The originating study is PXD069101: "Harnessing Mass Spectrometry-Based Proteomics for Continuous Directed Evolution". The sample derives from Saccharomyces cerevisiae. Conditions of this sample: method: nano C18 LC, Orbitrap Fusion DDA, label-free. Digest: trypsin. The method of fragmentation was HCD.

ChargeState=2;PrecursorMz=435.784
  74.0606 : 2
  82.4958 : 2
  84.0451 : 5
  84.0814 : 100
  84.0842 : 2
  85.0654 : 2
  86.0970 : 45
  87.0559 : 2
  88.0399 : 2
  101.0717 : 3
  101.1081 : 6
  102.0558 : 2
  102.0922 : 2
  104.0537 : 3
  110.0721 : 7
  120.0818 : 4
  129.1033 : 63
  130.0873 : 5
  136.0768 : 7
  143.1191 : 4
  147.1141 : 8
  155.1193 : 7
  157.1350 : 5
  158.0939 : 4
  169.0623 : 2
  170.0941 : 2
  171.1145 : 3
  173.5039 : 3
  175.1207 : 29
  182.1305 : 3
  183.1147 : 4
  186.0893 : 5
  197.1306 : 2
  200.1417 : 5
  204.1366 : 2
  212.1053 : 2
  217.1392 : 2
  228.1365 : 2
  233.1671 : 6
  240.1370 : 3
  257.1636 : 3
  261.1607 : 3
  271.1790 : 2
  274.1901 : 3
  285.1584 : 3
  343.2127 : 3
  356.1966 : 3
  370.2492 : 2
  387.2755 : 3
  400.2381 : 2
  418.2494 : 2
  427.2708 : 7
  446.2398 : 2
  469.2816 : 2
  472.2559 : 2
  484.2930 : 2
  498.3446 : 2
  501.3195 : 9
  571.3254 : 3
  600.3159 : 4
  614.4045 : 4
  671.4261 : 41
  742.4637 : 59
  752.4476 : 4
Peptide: KAGLNIVR - 99%
Formula: C38H71N13O10
Share of listed intensity explained: 65%
Cleavages seen: 7 of 7
Source protein: Pyruvate kinase 1 (CDC19, P00549)
Taxon: Saccharomyces cerevisiae
Measured neutral mass: 869.553 Da
Order not shown by the fragments: none
Fragment annotation: 84.0814 is imm(K-17); 86.0970 is imm(L/I); 87.0559 is imm(N); 101.1081 is a1; 143.1191 is GL-28 internal; 158.0939 is y1-17; 171.1145 is GL internal; 175.1207 is y1; 182.1305 is b2-18; 183.1147 is b2-17; 200.1417 is b2; 228.1365 is LN internal; 240.1370 is b3-17; 257.1636 is b3; 274.1901 is y2; 285.1584 is GLN internal; 356.1966 is AGLN internal; 370.2492 is b4; 387.2755 is y3; 427.2708 is p-17^2; 484.2930 is b5; 501.3195 is y4; 614.4045 is y5; 671.4261 is y6; 742.4637 is y7